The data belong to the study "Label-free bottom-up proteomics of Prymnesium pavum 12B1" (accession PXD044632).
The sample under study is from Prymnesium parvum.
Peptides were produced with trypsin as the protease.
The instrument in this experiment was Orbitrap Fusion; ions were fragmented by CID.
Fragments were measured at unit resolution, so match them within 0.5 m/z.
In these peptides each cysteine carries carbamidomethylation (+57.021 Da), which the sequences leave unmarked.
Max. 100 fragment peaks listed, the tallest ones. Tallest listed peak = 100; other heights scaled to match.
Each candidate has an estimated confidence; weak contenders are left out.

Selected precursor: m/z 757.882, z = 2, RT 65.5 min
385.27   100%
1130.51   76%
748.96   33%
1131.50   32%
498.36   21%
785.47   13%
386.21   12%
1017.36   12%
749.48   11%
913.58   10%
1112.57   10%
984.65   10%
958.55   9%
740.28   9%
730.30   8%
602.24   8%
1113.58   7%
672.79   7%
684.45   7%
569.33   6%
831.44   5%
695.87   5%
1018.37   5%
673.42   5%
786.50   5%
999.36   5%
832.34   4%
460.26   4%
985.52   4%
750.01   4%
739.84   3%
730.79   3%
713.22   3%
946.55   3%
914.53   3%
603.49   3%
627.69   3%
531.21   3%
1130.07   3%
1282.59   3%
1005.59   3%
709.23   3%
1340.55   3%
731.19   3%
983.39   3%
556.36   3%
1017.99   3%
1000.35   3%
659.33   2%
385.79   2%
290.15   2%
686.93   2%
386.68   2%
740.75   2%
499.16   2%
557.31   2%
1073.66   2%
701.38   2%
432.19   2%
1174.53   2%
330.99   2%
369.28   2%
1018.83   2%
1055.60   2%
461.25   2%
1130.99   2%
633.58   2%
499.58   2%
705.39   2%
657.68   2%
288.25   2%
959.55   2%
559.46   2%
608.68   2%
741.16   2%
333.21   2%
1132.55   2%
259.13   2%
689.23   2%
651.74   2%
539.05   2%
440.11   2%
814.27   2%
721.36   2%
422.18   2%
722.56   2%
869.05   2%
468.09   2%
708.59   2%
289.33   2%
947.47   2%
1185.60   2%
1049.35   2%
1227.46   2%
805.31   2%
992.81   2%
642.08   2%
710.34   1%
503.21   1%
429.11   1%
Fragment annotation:
y(2) +LR: 288.25
y(3) +P: 385.27
y(4) +L: 498.36
y(5) +A: 569.33
y(6) +D: 684.45
y(7) +T: 785.47
y(8) +Q: 913.58
y(9) +A: 984.65
y(10) +A: 1055.60
b(4): 460.26
b(5) +A: 531.21
b(6) +A: 602.24
b(7) +Q: 730.30
b(8) +T: 831.44
b(9) +D: 946.55
b(10) +A: 1017.36
b(11) +L: 1130.51
b(10)-H2O: 999.36
b(11)-H2O: 1112.57
a(4): 432.19
p-H2O^2: 748.96
y(7) 13C: 786.50
y(8) 13C: 914.53
b(9) 13C: 947.47
y(9) 13C: 985.52
Assignment: AVCEAAQTDALPLR
Chance of being right: 99%
Alternative assignments: none
Mods: only the fixed ones
Chemical formula: C63H107N19O22S
Bonds covered: 9 of 13
Protein's organism: Prymnesium parvum
Precursor neutral mass: 1513.749 Da